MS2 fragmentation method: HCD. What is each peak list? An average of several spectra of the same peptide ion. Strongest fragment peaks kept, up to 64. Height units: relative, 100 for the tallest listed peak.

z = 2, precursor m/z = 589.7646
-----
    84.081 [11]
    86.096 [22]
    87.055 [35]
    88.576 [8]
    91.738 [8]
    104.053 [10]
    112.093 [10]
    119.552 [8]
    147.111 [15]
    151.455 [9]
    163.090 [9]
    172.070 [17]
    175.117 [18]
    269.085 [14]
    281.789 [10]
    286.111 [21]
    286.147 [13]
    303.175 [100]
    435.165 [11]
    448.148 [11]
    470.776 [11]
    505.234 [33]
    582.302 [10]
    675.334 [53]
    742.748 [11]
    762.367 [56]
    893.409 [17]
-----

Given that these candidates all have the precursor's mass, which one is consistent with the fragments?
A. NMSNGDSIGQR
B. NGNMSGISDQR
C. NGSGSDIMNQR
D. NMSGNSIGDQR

It's B: NGNMSGISDQR. Match counts for b and y ions: 3 for A, 8 for B, 3 for C and 3 for D.

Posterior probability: 99%
Identified fragments:
y1	175.117
y2	303.175
y4	505.234
y6	675.334
y7	762.367
y8	893.409
b2	172.070
b3	286.111
y2-NH3	286.147
b3-NH3	269.085
a1	87.055
imm(L/I)	86.096
imm(M)	104.053